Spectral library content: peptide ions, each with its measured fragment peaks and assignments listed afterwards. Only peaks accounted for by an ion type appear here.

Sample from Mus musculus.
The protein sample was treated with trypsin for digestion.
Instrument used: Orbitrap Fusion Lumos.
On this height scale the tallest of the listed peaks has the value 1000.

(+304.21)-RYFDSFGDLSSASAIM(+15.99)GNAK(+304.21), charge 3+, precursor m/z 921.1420
  136.075: 143 <immonium Y>
  286.139: 91 <int GDL>
  305.214: 307 <tag ion>
  443.741: 184 <b4^2>
  451.319: 1000 <y1>
  522.357: 242 <y2>
  636.399: 89 <y3>
  693.421: 357 <y4>
  703.358: 249 <b9^2>
  737.868: 168 <b10-18^2>
  776.460: 378 <y5-64>
  840.454: 123 <y5>
  886.472: 366 <b4>
  1292.624: 972 <b8>
  1492.734: 189 <b10>
  1561.758: 364 <b11-18>
  1579.771: 195 <b11>
  1632.795: 128 <b12-18>
  1650.804: 176 <b12>
  1719.826: 375 <b13-18>
  1737.844: 289 <b13>
  1780.875: 83 <a14>
  1790.870: 125 <b14-18>
  1808.877: 97 <b14>
Estimated confidence: 99%

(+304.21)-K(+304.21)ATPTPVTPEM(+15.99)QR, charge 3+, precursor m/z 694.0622
  175.118: 238 <y1>
  303.176: 106 <y2>
  305.214: 213 <tag ion>
  369.262: 248 <b1^2>
  374.140: 55 <int PEM(+15.99)>
  386.214: 224 <y3-64>
  515.254: 57 <y4-64>
  545.348: 143 <b5-18^2>
  586.291: 76 <y10^2>
  612.309: 380 <y5-64>
  676.308: 216 <y5>
  713.358: 261 <y6-64>
  737.517: 139 <b1>
  751.472: 94 <b9^2>
  777.357: 147 <y6>
  808.554: 390 <b2>
  812.424: 94 <y7-64>
  815.987: 108 <b10^2>
  881.605: 307 <a3>
  891.589: 97 <b3-18>
  909.479: 959 <y8-64>
  909.601: 952 <b3>
  973.477: 363 <y8>
  1010.527: 122 <y9-64>
  1107.578: 1000 <y10-64>
  1107.701: 578 <b5>
  1171.580: 317 <y10>
  1208.627: 221 <y11-64>
  1279.660: 323 <y12-64>
  1303.823: 204 <b7>
  1343.653: 68 <y12>
  1404.870: 246 <b8>
Estimated confidence: 98%

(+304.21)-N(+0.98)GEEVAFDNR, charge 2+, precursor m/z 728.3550
  158.092: 22 <y1-17>
  175.118: 121 <y1>
  272.135: 126 <y2-17>
  289.161: 1000 <y2>
  305.213: 52 <tag ion>
  404.188: 47 <y3>
  420.240: 204 <b1>
  606.303: 35 <b3>
  721.358: 59 <y6>
  735.347: 107 <b4>
  834.410: 109 <b5>
  905.447: 92 <b6>
  1036.465: 233 <y9>
  1052.508: 42 <b7>
  1167.543: 194 <b8>
Estimated confidence: 99%

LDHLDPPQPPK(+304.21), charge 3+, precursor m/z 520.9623
  110.071: 189 <immonium H>
  213.085: 16 <int DP>
  226.118: 58 <int PQ>
  251.150: 22 <int HL>
  253.092: 18 <int DH>
  305.214: 103 <tag ion>
  323.171: 97 <int PPQ>
  348.166: 70 <b3-18>
  366.176: 197 <b3>
  451.268: 43 <a4>
  451.319: 400 <y1>
  458.730: 38 <b8^2>
  463.231: 26 <int HLDP>
  479.259: 47 <b4>
  481.203: 45 <int DHLD>
  548.372: 1000 <y2>
  576.277: 177 <b5-18>
  594.287: 398 <b5>
  645.426: 808 <y3>
  691.340: 390 <b6>
  756.454: 29 <y4-17>
  788.392: 184 <b7>
  916.451: 63 <b8>
Estimated confidence: 99%

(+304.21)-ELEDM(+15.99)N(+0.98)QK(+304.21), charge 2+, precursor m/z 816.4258
  305.214: 251 <tag ion>
  406.260: 98 <a1>
  434.257: 481 <b1>
  451.320: 295 <y1>
  547.341: 167 <b2>
  561.366: 84 <y2-18>
  562.353: 260 <y2-17>
  579.378: 1000 <y2>
  648.392: 55 <a3>
  676.384: 222 <b3>
  694.405: 226 <y3>
  763.417: 101 <a4>
  777.443: 239 <y4-64>
  791.410: 595 <b4>
  807.414: 50 <prec-18^2>
  841.440: 89 <y4>
  874.449: 120 <b5-64>
  938.453: 47 <b5>
  956.463: 80 <y5>
  989.474: 579 <b6-64>
  1021.512: 78 <y6-64>
  1053.472: 143 <b6>
  1117.528: 150 <b7-64>
  1134.593: 155 <y7-64>
  1181.530: 63 <b7>
Estimated confidence: 99%